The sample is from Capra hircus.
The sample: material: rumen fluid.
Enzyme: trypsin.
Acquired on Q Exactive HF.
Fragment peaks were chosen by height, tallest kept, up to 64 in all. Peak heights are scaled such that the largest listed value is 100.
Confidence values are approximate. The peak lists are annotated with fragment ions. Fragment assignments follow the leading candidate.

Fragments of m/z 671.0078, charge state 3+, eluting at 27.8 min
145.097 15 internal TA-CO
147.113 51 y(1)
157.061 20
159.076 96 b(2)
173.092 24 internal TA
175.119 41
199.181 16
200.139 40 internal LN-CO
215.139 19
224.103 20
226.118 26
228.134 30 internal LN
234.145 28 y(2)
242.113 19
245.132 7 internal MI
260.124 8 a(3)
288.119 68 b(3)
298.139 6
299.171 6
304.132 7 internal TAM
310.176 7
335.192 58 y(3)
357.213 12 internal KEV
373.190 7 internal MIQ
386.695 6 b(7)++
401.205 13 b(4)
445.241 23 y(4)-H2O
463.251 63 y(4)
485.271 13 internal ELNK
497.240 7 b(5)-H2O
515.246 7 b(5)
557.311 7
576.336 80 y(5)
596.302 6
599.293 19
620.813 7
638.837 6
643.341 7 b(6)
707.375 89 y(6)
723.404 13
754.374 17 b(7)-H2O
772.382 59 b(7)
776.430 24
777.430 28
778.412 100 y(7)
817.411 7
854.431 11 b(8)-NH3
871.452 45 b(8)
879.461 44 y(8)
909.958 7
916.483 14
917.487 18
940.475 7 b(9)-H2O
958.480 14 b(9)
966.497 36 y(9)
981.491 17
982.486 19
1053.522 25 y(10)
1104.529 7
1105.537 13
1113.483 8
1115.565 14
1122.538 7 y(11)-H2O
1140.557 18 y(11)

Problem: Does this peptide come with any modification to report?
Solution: Nope.

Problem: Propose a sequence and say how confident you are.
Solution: {"SAELNKEVSSSTAMIQTSK": 0.99}

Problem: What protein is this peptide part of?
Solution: IF rod domain-containing protein (LOC102179515, A0A452FBC7), residues 296 to 314.

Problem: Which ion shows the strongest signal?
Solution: It is y(7) at m/z 778.412: the last 7 residues (AMIQTSK), charge 1+.

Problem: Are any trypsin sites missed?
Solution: 1 (after K6).

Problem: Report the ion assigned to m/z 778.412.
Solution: The peak at m/z 778.412 is the ion y(7), which here means the last 7 residues (AMIQTSK), charge 1+.